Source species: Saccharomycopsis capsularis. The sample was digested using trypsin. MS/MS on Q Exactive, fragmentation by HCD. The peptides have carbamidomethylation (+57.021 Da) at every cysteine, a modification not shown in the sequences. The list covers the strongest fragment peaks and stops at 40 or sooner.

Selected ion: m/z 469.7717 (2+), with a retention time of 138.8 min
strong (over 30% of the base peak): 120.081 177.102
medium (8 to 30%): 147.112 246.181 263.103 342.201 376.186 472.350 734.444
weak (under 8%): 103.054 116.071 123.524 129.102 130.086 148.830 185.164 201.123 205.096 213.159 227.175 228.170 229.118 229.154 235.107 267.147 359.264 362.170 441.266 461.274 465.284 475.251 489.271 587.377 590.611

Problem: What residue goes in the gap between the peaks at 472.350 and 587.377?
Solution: The match is aspartate (D): gap 115.027, residue mass 115.027.

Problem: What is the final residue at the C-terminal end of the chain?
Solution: K, that is, lysine.

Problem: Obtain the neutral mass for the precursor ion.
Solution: The value is 937.529 Da, the product of (m/z − 1.00728) and 2.

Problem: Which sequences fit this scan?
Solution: GFFDLLVK 99%

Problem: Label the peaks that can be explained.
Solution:
- imm F, 120.081
- y1-H2O, 129.102
- y1-NH3, 130.086
- y1, 147.112
- a2, 177.102
- internal LV-CO, 185.164
- internal DL-CO, 201.123
- b2, 205.096
- internal LV, 213.159
- internal LL, 227.175
- y2-H2O, 228.170
- internal DL, 229.118
- y2-NH3, 229.154
- internal FD-CO, 235.107
- y2, 246.181
- internal FD, 263.103
- internal DLL, 342.201
- y3, 359.264
- internal FDL, 376.186
- y7++, 441.266
- y4, 472.350
- internal FDLL, 489.271
- y5, 587.377
- y6, 734.444

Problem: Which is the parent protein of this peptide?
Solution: FAD-binding FR-type domain-containing protein (DASC09_039320, A0AAV5QQ27, Saccharomycopsis crataegensis), residues 145 to 152.

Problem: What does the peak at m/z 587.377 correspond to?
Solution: mz=587.377; ion=y5; description=the last 5 residues (DLLVK), charge 1+

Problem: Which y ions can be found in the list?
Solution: y1, y2, y3, y4, y5, y6 and y7.